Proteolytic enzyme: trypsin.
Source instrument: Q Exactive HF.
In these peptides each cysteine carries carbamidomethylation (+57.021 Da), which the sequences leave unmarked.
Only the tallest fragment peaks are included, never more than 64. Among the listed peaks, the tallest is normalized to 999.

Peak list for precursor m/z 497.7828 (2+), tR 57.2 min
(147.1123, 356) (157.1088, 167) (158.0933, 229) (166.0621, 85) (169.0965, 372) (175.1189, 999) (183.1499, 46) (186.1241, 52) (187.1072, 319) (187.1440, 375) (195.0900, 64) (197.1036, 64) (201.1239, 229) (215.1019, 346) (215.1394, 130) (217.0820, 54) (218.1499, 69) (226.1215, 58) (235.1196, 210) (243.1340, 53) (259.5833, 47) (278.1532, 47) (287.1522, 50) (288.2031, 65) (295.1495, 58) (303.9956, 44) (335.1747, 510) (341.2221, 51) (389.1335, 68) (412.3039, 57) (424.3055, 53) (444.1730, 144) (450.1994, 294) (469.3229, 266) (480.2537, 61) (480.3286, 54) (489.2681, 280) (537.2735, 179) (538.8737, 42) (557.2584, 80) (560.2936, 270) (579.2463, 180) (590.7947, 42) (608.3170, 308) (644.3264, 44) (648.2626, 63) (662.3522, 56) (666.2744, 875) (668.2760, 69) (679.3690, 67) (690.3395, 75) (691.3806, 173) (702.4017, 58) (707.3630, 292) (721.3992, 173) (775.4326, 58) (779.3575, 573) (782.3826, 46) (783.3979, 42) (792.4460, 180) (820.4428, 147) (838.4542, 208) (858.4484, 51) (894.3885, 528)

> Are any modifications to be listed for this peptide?
Negative.

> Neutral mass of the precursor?
Taking the proton mass 1.00728 off the m/z and then multiplying by 2 gives 993.551 Da.

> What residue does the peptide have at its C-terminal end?
Arginine, written R.

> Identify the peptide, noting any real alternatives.
RFQQFIR (almost certain)

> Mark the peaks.
y1-H2O (157.1088), y1-NH3 (158.0933), y1 (175.1189), b2-NH3 (287.1522), y2 (288.2031), precursor-NH3++ (489.2681), b4 (560.2936), a5 (679.3690), b5-NH3 (690.3395), y5 (691.3806), b5 (707.3630), a6 (792.4460), b6 (820.4428), y6 (838.4542)